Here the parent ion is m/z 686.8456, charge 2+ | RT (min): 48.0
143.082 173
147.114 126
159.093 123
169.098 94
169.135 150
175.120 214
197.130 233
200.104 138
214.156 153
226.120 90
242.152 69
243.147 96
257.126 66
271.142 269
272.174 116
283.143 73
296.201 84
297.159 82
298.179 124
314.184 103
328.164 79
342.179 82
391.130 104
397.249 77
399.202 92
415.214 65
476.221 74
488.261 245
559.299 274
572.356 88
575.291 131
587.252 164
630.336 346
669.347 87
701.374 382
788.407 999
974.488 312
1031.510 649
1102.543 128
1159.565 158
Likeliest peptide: AAAGAGWSAAAGGGAAR - 99%
Modified residues: none
Calculated mass: 1371.6644 Da
Backbone bonds with an ion: 11 of 16
Protein's organism: Bombyx mori
Observed mass: 1371.677 Da
Order not shown by the fragments: G12-A16
Annotation:
143.082 173 b2
147.114 126 ?
159.093 123 imm W
169.098 94 ?
169.135 150 ?
175.120 214 y1
197.130 233 ?
200.104 138 int(AAG)
214.156 153 ?
226.120 90 ?
242.152 69 ?
243.147 96 a4
257.126 66 int(AGAG)
271.142 269 b4
272.174 116 ?
283.143 73 ?
296.201 84 ?
297.159 82 ?
298.179 124 ?
314.184 103 a5
328.164 79 ?
342.179 82 b5
391.130 104 ?
397.249 77 ?
399.202 92 b6
415.214 65 ?
476.221 74 ?
488.261 245 y6
559.299 274 y7
572.356 88 ?
575.291 131 ?
587.252 164 ?
630.336 346 y8
669.347 87 ?
701.374 382 y9
788.407 999 y10
974.488 312 y11
1031.510 649 y12
1102.543 128 y13
1159.565 158 y14

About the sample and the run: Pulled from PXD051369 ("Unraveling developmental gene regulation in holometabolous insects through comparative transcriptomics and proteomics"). The sample was obtained from Bombyx mori. Sample details: material: whole animal; time: egg, freshly laid (white); stage: egg. Protease used: trypsin. MS instrument: Orbitrap Exploris 480 | fragmentation: HCD.